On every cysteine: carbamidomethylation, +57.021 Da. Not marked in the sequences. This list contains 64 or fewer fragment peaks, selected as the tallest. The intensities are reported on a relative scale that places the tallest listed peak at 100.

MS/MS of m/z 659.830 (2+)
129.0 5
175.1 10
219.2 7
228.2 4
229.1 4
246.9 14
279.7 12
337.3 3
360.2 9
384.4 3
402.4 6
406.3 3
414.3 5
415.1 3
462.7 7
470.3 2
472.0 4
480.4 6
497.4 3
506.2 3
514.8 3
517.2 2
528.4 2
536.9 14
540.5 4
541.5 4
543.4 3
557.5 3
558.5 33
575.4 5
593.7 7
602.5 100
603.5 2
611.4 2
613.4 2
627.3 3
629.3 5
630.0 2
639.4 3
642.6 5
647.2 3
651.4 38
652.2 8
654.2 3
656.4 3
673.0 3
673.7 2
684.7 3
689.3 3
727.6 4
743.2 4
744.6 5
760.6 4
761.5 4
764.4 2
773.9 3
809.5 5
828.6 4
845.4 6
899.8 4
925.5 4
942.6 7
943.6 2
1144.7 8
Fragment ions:
175.1  y1
219.2  a2
229.1  b2-H2O
246.9  b2
360.2  b3
536.9  y9++
558.5  y4
575.4  b5
602.5  y10++
629.3  b6-NH3
656.4  y5-NH3
761.5  b7
845.4  y7
942.6  y8-NH3
943.6  y8-NH3 13C
1144.7  b10
Leading candidate: DMLNTADNIRR
Probability correct: 99%
Formula: C52H91N19O19S | Calculated mass: 1317.6459 Da | Neutral mass: 1317.645 Da | Stretches of unproven order: A6-D7, N8-R10

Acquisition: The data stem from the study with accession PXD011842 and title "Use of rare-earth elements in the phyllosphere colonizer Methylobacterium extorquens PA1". Source organism: Methylorubrum extorquens PA1. Sample details: strain: PA1; material: bacterial cells. The peptides result from digestion with trypsin. How were the spectra acquired? On Orbitrap Fusion, using HCD. Low-resolution MS/MS; allow 0.5 m/z on fragment masses.